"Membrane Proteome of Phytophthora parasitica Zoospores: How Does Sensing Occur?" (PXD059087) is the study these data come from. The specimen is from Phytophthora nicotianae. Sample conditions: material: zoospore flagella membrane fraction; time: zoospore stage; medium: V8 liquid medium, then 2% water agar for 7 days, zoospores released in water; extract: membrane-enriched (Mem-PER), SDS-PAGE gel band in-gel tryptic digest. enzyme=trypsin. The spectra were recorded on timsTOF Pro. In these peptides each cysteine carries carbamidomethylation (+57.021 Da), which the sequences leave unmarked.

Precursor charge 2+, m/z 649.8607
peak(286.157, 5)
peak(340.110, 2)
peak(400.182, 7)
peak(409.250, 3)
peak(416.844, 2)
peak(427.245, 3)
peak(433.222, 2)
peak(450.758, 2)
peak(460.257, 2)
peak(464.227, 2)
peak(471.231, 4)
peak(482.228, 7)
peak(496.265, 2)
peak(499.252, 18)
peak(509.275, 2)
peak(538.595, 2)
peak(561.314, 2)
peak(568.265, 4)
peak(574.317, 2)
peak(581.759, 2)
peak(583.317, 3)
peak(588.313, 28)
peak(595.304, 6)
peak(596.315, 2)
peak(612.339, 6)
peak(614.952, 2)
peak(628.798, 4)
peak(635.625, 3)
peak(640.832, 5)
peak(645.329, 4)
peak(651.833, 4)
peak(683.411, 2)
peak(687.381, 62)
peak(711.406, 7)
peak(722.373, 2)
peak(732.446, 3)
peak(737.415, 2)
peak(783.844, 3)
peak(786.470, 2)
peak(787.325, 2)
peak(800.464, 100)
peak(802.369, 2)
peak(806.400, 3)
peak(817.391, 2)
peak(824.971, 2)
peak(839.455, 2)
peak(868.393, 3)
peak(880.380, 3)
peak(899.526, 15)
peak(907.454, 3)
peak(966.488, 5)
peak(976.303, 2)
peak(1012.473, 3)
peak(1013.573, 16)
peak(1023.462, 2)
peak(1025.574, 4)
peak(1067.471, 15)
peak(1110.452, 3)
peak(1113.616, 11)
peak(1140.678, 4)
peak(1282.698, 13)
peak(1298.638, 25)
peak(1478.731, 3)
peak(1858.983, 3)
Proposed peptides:
  GEVNVIVQDAVR 99%
Mods: none
Monoisotopic mass: 1297.6990 Da
Explained intensity: 59%
Bond coverage: 6 of 11
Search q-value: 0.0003
Order not shown by the fragments: G1-V3, D9-R12
Assigned peaks:
- y4+, 460.257
- y5+, 588.313
- y6+, 687.381
- y7+, 800.464
- y8+, 899.526
- y9+, 1013.573
- b4+, 400.182
- b5+, 499.252
- b6+, 612.339
- b7+, 711.406
- b8+, 839.455
- b5-NH3+, 482.228
- b6-NH3+, 595.304
- a7+, 683.411